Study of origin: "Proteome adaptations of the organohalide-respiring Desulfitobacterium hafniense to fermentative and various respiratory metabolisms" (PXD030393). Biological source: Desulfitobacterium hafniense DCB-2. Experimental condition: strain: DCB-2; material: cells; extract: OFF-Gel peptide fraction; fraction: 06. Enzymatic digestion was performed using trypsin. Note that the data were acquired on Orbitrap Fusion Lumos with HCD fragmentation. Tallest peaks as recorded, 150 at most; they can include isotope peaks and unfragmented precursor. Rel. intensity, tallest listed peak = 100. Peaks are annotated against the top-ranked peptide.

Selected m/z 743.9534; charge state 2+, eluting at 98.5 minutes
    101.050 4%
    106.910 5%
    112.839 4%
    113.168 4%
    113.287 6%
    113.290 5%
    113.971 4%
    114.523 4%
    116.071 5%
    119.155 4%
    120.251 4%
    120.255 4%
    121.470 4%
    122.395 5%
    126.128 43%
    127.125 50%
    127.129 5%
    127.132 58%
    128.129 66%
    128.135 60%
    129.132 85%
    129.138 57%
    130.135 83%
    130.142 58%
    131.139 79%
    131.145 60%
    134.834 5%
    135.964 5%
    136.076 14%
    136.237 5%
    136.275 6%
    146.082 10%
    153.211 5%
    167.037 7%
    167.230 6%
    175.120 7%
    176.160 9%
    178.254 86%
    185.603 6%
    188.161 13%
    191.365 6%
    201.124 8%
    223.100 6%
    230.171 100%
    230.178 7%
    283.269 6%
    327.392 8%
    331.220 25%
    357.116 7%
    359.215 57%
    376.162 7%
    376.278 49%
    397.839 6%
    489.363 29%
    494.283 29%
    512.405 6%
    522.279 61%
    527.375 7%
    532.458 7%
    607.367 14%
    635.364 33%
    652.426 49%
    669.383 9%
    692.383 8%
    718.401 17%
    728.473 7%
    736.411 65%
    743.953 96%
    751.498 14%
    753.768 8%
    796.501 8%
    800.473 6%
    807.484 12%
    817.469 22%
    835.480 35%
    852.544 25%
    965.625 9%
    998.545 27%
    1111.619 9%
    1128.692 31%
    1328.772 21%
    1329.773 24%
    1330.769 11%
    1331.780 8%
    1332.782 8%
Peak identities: y1 376.278, y2 489.363, y3 652.426, y4 751.498, y5 852.544, y6 965.625, y7 1128.692, b1 359.215, b2 522.279, b3 635.364, b4 736.411, b5 835.480, b6 998.545, b4-H2O 718.401, b5-H2O 817.469, a1 331.220, a2 494.283, a3 607.367, a5 807.484, precursor²⁺ 743.953, TV internal 201.124, Imm-Y 136.076, cleaved tag 230.171, reporter ion 126.128, reporter ion 127.125, reporter ion 127.129, reporter ion 127.132, reporter ion 128.129, reporter ion 128.135, reporter ion 129.132, reporter ion 129.138, reporter ion 130.135, reporter ion 130.142, reporter ion 131.139, reporter ion 131.145
First choice: [TMT6plex]-EYITVYLK[TMT6plex]
Probability correct: 0.99
Other contenders: -
Error: +5.0 ppm | Share of listed intensity explained: 78% | Bond coverage: 7 of 7 | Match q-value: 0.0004 | Protein match: Rhamnan synthesis F (Dhaf_4462, B8FVR3) | Species: Desulfitobacterium hafniense | Order not fixed by the main ion series: none